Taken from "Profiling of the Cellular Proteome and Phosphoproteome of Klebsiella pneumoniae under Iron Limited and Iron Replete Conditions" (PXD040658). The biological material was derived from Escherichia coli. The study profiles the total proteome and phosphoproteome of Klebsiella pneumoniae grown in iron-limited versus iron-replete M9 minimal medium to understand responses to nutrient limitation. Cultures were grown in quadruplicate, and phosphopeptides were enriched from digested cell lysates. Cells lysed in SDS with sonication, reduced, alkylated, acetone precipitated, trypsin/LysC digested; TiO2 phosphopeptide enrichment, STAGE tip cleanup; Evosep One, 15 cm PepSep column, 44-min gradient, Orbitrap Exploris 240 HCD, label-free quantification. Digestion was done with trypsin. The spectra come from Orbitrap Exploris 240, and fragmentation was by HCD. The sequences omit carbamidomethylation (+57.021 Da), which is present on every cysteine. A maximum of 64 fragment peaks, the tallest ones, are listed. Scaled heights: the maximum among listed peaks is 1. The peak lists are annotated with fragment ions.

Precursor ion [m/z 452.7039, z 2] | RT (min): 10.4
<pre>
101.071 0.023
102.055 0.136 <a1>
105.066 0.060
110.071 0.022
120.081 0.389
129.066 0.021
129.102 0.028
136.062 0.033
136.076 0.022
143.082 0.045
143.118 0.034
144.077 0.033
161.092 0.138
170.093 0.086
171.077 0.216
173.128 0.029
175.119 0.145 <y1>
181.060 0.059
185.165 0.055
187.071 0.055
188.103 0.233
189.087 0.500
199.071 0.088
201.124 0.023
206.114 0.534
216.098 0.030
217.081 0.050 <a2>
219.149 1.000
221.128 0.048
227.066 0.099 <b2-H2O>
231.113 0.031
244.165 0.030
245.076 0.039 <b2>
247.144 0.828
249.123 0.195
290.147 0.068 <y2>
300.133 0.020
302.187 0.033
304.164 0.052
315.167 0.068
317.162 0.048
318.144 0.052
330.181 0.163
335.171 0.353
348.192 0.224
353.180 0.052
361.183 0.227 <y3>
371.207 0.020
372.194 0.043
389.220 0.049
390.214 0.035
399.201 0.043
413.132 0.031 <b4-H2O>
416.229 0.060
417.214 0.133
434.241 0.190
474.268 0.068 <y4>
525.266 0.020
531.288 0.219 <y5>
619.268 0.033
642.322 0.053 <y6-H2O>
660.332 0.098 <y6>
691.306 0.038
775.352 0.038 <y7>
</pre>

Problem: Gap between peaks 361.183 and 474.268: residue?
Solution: Peak-to-peak difference 113.085; matches leucine or isoleucine (L/I), residue mass 113.084.

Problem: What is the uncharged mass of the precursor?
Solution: 903.393 Da, the result of (m/z minus 1.00728) times 2.

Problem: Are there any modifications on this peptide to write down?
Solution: No modification to report.

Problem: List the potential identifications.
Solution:
* EDEGLADR, 0.99